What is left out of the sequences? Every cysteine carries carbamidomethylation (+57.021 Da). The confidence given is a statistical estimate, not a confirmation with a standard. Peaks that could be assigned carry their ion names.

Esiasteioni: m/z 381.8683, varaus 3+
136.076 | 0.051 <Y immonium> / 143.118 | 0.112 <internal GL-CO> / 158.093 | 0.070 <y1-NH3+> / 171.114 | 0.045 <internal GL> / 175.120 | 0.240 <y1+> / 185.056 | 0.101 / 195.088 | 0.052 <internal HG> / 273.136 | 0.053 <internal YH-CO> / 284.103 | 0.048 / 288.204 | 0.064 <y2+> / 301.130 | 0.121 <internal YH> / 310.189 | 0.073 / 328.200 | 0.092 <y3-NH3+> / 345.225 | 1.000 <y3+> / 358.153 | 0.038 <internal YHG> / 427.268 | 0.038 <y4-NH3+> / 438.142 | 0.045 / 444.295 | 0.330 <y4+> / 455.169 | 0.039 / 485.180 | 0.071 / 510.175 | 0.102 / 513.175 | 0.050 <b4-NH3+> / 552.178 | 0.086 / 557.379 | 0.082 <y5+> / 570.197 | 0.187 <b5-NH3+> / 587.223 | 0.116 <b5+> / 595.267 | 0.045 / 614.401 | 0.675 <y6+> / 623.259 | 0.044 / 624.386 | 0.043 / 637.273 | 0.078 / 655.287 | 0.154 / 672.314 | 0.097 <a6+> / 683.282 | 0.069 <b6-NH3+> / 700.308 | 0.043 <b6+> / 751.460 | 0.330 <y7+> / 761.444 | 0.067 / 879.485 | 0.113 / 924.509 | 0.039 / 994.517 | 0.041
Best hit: DNYHGLVGIR
Assignment confidence: 99%
Mods: none
Elemental formula: C50H78N16O15
Precursor error: -0.2 ppm
Bonds covered: 7 of 9
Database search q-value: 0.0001
Protein's organism: Trichoplusia ni
Measured neutral mass: 1142.583 Da

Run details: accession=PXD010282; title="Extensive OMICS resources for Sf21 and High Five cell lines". Species listed for the study: Spodoptera frugiperda and Trichoplusia ni. Enzyme: trypsin. The peak lists were processed by MaxQuant, which moves fragments of known charge to their 1+ m/z.